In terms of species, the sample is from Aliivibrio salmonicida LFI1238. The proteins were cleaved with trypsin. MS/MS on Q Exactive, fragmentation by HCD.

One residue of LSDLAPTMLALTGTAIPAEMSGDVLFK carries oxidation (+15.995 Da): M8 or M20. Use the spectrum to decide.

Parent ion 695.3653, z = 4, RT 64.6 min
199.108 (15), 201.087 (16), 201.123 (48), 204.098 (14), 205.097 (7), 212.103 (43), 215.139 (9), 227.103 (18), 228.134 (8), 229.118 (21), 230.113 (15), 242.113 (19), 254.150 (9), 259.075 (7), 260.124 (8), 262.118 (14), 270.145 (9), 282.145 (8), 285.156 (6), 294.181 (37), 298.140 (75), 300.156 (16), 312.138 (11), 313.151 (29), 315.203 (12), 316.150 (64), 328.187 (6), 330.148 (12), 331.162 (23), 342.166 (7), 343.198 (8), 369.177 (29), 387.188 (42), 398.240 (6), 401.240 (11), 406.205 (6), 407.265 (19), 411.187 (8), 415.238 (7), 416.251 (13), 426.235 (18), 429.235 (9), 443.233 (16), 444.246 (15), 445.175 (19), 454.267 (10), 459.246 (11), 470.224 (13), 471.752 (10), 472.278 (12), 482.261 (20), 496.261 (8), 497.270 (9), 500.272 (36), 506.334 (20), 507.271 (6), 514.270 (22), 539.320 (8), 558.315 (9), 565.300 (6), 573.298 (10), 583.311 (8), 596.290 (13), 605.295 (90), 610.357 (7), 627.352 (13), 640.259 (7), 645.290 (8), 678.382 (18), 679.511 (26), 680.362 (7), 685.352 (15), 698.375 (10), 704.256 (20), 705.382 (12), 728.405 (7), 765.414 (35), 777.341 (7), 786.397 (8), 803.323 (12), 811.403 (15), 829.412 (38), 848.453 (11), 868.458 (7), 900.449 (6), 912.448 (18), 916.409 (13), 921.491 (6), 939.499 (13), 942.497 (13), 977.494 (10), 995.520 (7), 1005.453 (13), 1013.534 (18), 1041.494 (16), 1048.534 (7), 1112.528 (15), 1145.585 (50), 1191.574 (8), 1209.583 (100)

The site of modification is M20; the peptide is LSDLAPTMLALTGTAIPAEM[Oxidation]SGDVLFK. The ions y(11)++ at 605.295, b(8) at 829.412 and y(11) at 1209.583 fit M20 and not M8.

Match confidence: 0.99
Fragment matches: y(11) (1209.58), y(11)++ (605.30), b(3)-H2O (298.14), b(3) (316.15), y(11)-CH4SO (1145.59), b(2) (201.12), internal GTA-H2O (212.10), internal SDLA (387.19), b(8) (829.41), y(2) (294.18), b(5) (500.27), y(7) (765.41), internal TGTA (331.16), internal PTMLA (514.27), internal DL (229.12), b(5)-H2O (482.26), y(4) (506.33), internal PAEM[Oxidation] (445.18), y(3) (407.27), internal TGT-H2O (242.11), y(6) (678.38), b(10) (1013.53), y(8) (912.45), y(9) (1041.49), internal PTML (443.23), internal DLA (300.16), internal AE (201.09), internal GTA (230.11), y(10) (1112.53), internal PT (199.11), b(8)-H2O (811.40), y(11)-H2O++ (596.29), b(9) (942.50), internal PTMLAL (627.35), internal PTM (330.15), a(5) (472.28), internal PTM-H2O (312.14), a(4) (401.24), y(8)-CH4SO (848.45), b(7) (698.38), y(9)-CH4SO (977.49), y(11)-CH4SO++ (573.30), internal LT (215.14), internal APT (270.15), b(4) (429.24), internal TGT (260.12), y(11)-H2O (1191.57), internal ALTG (343.20), y(10)-CH4SO (1048.53), b(10)-H2O (995.52), b(7)-H2O (680.36), internal DVL (328.19)